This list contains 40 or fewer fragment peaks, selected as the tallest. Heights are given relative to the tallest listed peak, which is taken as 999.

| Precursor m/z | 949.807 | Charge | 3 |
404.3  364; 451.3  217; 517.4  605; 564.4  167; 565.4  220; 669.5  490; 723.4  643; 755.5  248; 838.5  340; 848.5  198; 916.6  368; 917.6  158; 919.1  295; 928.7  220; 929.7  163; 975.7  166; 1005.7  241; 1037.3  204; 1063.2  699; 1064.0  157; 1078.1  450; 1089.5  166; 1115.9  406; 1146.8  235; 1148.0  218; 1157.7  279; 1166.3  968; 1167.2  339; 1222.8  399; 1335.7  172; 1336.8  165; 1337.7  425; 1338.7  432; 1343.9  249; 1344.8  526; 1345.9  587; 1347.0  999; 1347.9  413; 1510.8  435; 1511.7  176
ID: (+304.21)-VIPSFMC(+57.02)QAGDFTNHN(+0.98)GTGGK(+304.21)
Certainty: secure, 99%
Modifications: a TMTpro tag on the N-terminus, carbamidomethylation on C7, deamidation on N16 and a TMTpro tag on K21
Chemical formula: C111[13C]14H193N29[15N]4O38S2
Theoretical neutral mass: 2846.3977 Da
Intensity explained: 52%
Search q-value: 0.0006
Neutral mass: 2846.399 Da
Explained peaks:
404.3  364 b1; 451.3  217 y1; 517.4  605 b2; 564.4  167 none; 565.4  220 y3; 669.5  490 y10^2; 723.4  643 y5; 755.5  248 y12^2; 838.5  340 y6; 848.5  198 b5; 916.6  368 none; 917.6  158 none; 919.1  295 none; 928.7  220 none; 929.7  163 none; 975.7  166 y7; 1005.7  241 b15^2; 1037.3  204 none; 1063.2  699 b16^2; 1064.0  157 none; 1078.1  450 none; 1089.5  166 y8; 1115.9  406 none; 1146.8  235 none; 1148.0  218 none; 1157.7  279 none; 1166.3  968 y19^2; 1167.2  339 none; 1222.8  399 y20^2; 1335.7  172 none; 1336.8  165 none; 1337.7  425 y10; 1338.7  432 b9; 1343.9  249 none; 1344.8  526 none; 1345.9  587 none; 1347.0  999 none; 1347.9  413 none; 1510.8  435 b11; 1511.7  176 b11 13C

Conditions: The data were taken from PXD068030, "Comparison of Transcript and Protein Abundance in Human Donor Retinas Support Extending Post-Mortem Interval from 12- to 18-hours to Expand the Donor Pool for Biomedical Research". The sample under study is from Homo sapiens. Experimental condition: material: retina (macular punch inferior to fovea); mixed in multiplex: post-mortem interval 12 h and 18 h, 7 donors; fraction: high pH fraction 32% acetonitrile. Protease used: trypsin. These are CID spectra acquired on Orbitrap Eclipse. Low-resolution MS/MS; allow 0.5 m/z on fragment masses.